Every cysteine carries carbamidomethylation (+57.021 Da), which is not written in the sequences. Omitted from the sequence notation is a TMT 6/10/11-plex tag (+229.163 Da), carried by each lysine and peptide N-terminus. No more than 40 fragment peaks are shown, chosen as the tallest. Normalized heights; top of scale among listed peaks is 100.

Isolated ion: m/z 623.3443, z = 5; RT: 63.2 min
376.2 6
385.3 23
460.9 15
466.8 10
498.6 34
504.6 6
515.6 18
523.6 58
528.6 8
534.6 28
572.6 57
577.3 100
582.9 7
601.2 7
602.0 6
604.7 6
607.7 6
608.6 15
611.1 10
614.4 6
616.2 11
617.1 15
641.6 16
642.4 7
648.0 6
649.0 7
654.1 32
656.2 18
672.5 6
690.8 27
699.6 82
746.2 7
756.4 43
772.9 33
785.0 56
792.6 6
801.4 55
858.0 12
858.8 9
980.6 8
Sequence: VLRPPGGGSNFSLGFDEPAEQPVRK
Confidence in the match: 0.90
Not ruled out: -
Formula: C134[13C]8H224N36[15N]2O40
Monoisotopic mass: 3111.6871 Da
Precursor error: -0.6 ppm
Bonds covered: 8 of 24
From protein: Jupiter microtubule associated homolog 1 (Jpt1, P97825)
Protein positions: 20-44
Species: Mus musculus
Peaks accounted for: 376.2 -> y1, 577.3 -> y8²⁺, 772.9 -> y11²⁺, 801.4 -> y12²⁺, 534.6 -> y12³⁺, 858.0 -> y13²⁺, 572.6 -> y13³⁺, 792.6 -> b5, 582.9 -> b10²⁺, 656.2 -> b11²⁺, 756.4 -> b13²⁺, 785.0 -> b14²⁺, 980.6 -> b17²⁺, 614.4 -> y3-NH3, 690.8 -> b12-H2O²⁺, 699.6 -> y10²⁺ or b12²⁺

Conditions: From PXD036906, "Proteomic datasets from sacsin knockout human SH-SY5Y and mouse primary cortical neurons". The origin of the sample is Mus musculus. The proteins were cleaved with trypsin. Dissociation method: CID. Fragments were measured at unit resolution, so match them within 0.5 m/z.